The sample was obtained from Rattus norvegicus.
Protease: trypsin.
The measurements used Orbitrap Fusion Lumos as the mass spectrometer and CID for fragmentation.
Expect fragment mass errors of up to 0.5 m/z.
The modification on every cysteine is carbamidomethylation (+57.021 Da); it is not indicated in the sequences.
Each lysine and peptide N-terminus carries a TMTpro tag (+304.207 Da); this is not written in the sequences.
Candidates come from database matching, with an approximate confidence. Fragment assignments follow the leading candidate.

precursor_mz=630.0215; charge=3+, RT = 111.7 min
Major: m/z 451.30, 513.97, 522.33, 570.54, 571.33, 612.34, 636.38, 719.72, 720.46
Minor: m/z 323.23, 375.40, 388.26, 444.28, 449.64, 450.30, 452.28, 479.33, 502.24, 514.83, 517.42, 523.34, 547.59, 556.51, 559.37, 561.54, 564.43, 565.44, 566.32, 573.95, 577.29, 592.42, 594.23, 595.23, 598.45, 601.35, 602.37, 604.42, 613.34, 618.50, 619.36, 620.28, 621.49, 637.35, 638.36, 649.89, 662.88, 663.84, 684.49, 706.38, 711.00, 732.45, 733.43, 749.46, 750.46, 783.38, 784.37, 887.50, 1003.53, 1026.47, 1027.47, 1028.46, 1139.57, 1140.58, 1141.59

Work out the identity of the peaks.
y1 (451.30); y1 13C (452.28); b5^2+ (513.97); y2 (522.33); y2 13C (523.34); b6^2+ (570.54); a2 (592.42); y3-NH3 (619.36); y3 (636.38); y3 13C (637.35); b9^2+ (719.72); y4-NH3 (732.45); y4-NH3 13C (733.43); y4 (749.46); y4 13C (750.46); b3 (783.38); b5 (1026.47); b6 (1139.57)

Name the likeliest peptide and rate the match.
EWYDQLLNAK, 0.99